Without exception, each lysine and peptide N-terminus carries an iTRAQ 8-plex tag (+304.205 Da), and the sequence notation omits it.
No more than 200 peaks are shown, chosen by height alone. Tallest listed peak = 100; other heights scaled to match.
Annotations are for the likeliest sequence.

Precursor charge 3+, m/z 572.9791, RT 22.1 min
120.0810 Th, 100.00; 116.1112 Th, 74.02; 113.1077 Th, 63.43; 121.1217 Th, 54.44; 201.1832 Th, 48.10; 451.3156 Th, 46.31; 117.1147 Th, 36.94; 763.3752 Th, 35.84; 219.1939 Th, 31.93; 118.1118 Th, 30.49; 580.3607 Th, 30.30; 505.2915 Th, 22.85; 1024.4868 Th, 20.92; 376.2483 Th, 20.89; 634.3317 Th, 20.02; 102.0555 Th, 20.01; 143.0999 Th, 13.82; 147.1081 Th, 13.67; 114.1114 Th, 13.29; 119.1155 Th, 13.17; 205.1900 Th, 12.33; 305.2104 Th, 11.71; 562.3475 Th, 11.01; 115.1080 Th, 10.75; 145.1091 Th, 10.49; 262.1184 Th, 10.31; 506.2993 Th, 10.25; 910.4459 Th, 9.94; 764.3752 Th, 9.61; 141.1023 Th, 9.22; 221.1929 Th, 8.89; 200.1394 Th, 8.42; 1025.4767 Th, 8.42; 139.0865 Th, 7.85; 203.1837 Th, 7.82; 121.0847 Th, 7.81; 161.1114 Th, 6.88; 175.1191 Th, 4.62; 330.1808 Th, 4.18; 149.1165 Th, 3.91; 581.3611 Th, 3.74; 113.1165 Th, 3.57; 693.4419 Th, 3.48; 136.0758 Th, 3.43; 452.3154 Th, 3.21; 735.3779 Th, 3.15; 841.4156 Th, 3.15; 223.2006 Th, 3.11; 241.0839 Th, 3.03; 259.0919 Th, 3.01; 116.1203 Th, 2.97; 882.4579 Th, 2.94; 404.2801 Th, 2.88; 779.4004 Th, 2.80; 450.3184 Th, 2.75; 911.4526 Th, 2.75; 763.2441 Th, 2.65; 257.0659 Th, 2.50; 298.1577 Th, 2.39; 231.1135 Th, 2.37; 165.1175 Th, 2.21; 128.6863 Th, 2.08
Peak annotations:
102.06	imm. E
113.11	tag reporter
113.12	tag reporter
114.11	tag reporter
115.11	tag reporter
116.11	tag reporter
116.12	tag reporter
117.11	tag reporter
118.11	tag reporter
119.12	tag reporter
121.12	tag reporter
259.09	int EE
262.12	int FN
305.21	tag ion
376.25	b1
451.32	y1
452.32	y1 M+1
505.29	b2
506.30	b2 M+1
562.35	y2-H2O
580.36	y2
581.36	y2 M+1
634.33	b3
693.44	y3
735.38	a4
763.38	b4
764.38	b4 M+1
910.45	b5
911.45	b5 M+1
1024.49	b6
Candidate: AEEEFNIEK, probability 99%
Modifications: only the fixed ones; Chemical formula: C62[13C]14H121N17[15N]2O25; Calculated mass: 1715.9191 Da; Precursor mass error: -2.1 ppm; Intensity explained: 63%; Cleavages seen: 8 of 8; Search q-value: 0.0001; Observed mass: 1715.915 Da

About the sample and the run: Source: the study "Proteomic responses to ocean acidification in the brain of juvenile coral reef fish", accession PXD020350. Sample origin: Acanthochromis polyacanthus. Sample details: material: whole brain; time: juvenile, 5 weeks old; extract: protein, tryptic peptides, SCX fractionated; mixed channels: control and elevated CO2 (short-term, long-term, inter-generational) for sensitive and tolerant parental phenotypes. The sample was digested using trypsin. Data acquired on Q Exactive HF.